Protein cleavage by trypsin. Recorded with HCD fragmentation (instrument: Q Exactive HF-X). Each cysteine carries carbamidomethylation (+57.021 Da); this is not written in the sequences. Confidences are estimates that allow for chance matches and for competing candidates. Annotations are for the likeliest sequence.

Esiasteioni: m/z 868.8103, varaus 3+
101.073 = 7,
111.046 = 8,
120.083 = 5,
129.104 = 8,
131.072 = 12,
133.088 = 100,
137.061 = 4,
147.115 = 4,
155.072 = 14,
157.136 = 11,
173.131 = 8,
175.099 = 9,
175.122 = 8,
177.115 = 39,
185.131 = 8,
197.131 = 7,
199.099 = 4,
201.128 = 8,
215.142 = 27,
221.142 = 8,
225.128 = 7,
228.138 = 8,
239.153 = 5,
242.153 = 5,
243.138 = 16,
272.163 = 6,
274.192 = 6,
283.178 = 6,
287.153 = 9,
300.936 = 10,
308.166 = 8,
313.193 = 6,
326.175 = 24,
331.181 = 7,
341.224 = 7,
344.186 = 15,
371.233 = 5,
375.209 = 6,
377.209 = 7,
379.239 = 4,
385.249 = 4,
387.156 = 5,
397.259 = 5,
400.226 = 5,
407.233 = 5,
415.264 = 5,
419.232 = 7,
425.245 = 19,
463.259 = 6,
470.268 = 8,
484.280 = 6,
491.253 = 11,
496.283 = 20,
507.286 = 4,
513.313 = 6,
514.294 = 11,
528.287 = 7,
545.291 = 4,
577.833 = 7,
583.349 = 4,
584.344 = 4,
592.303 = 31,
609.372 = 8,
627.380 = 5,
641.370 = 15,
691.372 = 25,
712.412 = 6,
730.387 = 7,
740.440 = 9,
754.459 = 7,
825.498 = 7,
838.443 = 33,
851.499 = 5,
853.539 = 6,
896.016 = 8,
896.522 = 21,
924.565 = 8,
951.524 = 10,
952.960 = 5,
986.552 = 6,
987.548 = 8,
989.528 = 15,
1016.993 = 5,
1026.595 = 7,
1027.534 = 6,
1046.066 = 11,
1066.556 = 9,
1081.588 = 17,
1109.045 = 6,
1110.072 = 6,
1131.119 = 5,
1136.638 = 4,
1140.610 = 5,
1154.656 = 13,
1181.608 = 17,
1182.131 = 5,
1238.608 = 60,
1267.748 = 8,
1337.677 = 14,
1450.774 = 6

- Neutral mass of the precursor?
  2603.409 Da, from (m/z − 1.00728) × 3.

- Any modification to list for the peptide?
  No, none to report.

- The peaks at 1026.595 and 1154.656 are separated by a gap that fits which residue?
  Gap of 128.061 observed, consistent with residue mass 128.059 for glutamine (Q).

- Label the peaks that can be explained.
  y(1) +K at 147.12, y(3) +TE at 377.21, y(4) +N at 491.25, y(5) +T at 592.30, y(6) +V at 691.37, y(7) +F at 838.44, y(8) +L at 951.52, y(9) +D at 1066.56, y(11) +GD at 1238.61, y(12) +V at 1337.68, y(13) +L at 1450.77, y(18)++ at 989.53, y(19)++ +L at 1046.07, y(20)++ +A at 1081.59, y(21)++ +V at 1131.12, b(2) +EL at 243.14, b(3) +T at 344.19, b(5) +VA at 514.29, b(6) +L at 627.38, b(10) at 1026.60, b(11) +Q at 1154.66, b(11)++ at 577.83, b(12) +L at 1267.75, y(1)-H2O at 129.10, b(2)-H2O at 225.13, b(3)-H2O at 326.18, b(4)-H2O at 425.25, b(5)-H2O at 496.28, b(6)-H2O at 609.37, b(11)-H2O at 1136.64, a(2) at 215.14, int. AL-CO at 157.14, int. TV-CO at 173.13, int. AL at 185.13, int. TV at 201.13, int. VQ at 228.14, int. QL at 242.15, int. TVA at 272.16, int. VQL at 341.22, int. LTVA at 385.25, int. VGDD at 387.16, int. GDKV at 400.23, imm Q at 101.07, imm F at 120.08

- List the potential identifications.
  ELTVALGDKVQLVGDDLFVTNTEK (99%)

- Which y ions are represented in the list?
  y1, y3, y4, y5, y6, y7, y8, y9, y11, y12, y13, y18, y19, y20 and y21.

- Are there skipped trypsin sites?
  Cleavage did not occur after K9; the total is 1.

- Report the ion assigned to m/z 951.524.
  The ion y(8) gives the peak at m/z 951.524; it corresponds to the last 8 residues (LFVTNTEK), charge 1+.

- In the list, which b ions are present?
  b2, b3, b5, b6, b10, b11 and b12.